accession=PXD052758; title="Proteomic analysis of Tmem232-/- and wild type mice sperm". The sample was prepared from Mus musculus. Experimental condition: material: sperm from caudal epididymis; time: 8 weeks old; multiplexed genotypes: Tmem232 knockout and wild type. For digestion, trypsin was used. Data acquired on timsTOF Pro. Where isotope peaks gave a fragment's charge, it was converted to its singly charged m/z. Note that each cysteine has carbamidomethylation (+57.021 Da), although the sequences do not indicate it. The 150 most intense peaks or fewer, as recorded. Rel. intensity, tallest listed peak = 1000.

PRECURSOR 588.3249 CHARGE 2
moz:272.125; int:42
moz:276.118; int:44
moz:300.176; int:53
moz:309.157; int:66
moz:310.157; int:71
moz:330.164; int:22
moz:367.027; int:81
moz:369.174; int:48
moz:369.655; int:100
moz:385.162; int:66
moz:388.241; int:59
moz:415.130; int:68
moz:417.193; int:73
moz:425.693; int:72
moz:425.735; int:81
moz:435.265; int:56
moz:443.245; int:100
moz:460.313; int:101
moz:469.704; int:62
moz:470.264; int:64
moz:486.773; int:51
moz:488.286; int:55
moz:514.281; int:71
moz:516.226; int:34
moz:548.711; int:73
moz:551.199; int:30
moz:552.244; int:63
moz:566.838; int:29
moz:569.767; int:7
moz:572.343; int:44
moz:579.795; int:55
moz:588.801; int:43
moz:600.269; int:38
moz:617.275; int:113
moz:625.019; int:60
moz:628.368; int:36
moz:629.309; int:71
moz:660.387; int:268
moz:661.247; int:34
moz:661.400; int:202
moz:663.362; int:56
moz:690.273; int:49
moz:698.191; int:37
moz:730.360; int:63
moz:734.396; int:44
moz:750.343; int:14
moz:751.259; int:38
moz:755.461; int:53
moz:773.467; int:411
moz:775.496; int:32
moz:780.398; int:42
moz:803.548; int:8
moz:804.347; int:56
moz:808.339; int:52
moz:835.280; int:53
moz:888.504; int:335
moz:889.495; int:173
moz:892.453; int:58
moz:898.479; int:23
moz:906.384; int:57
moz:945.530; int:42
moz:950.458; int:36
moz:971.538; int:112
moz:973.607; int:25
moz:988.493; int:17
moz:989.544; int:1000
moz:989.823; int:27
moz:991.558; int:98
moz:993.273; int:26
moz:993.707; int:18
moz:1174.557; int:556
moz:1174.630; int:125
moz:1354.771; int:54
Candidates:
  SVTDIAESILK (confident, 99%)
Formula: C51H90N12O19; Theoretical neutral mass: 1174.6445 Da; Matched intensity: 39%; Backbone bonds with an ion: 5 of 10; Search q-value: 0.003; Protein: L-lactate dehydrogenase (Ldhal6b, Q8BVP2); Residues: 305-315
Explained peaks: 460.313 y4, 660.387 y6, 773.467 y7, 888.504 y8, 989.544 y9, 755.461 y7-H2O, 971.538 y9-H2O, 486.773 y9-NH3++, 385.162 b4-H2O, 330.164 int. TDI, 443.245 int. ESIL